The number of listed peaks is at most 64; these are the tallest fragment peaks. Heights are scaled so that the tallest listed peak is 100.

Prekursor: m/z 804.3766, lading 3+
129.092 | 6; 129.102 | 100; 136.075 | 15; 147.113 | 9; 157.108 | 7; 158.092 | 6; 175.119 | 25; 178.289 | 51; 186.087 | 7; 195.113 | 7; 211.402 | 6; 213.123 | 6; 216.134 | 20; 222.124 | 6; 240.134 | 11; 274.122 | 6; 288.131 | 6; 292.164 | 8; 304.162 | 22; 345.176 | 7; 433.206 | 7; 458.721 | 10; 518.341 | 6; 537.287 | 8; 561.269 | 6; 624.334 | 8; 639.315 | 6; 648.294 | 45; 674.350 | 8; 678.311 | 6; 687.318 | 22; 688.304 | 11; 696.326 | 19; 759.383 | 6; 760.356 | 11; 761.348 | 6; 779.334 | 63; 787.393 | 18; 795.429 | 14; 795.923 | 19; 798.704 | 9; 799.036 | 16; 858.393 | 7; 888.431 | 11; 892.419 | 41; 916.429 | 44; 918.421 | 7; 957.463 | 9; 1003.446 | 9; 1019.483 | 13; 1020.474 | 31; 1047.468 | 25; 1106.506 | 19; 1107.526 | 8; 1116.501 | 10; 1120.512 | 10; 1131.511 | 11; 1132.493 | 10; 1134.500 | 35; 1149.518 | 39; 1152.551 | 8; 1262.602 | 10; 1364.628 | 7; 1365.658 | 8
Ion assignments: 136.08: Imm-Y, 157.11: y1-H2O, 158.09: y1-NH3, 175.12: y1, 195.11: internal PP, 216.13: internal SK, 304.16: y2, 345.18: internal SKE, 433.21: y3, 458.72: b7²⁺, 537.29: b4, 561.27: y4, 624.33: b5, 639.32: y10²⁺, 648.29: y5, 687.32: b11-H2O²⁺, 696.33: b11²⁺, 760.36: b12²⁺, 779.33: y6, 787.39: b6, 798.70: prec-NH3³⁺, 799.04: prec-NH3³⁺ iso1, 888.43: a7, 892.42: y7, 916.43: b7, 1003.45: y8-NH3, 1019.48: a8, 1020.47: y8, 1047.47: b8, 1106.51: a9, 1116.50: b9-H2O, 1131.51: y9-H2O, 1132.49: y9-NH3, 1134.50: b9, 1149.52: y9, 1262.60: b10, 1364.63: y11
Potential peptides:
  RPPWSYEMSKEQLMSQEER - 99%
Mods: none
Molecular formula: C103H159N29O34S2
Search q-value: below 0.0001
Source protein: Guanine nucleotide-binding protein-like 1 (Gnl1, P36916)
Residues: 132-150
Measured neutral mass: 2410.108 Da

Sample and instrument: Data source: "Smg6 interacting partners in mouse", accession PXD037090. The sample is from Mus musculus. Experimental condition: material: chromatoid body from testis; genotype: Smg6 germ-cell conditional knockout (Ngn3-Cre); extract: DDX4 immunoprecipitation (chromatoid body isolation). Digestion was done with trypsin. Mass spectrometer: LTQ Orbitrap Elite. Fragmentation method: HCD.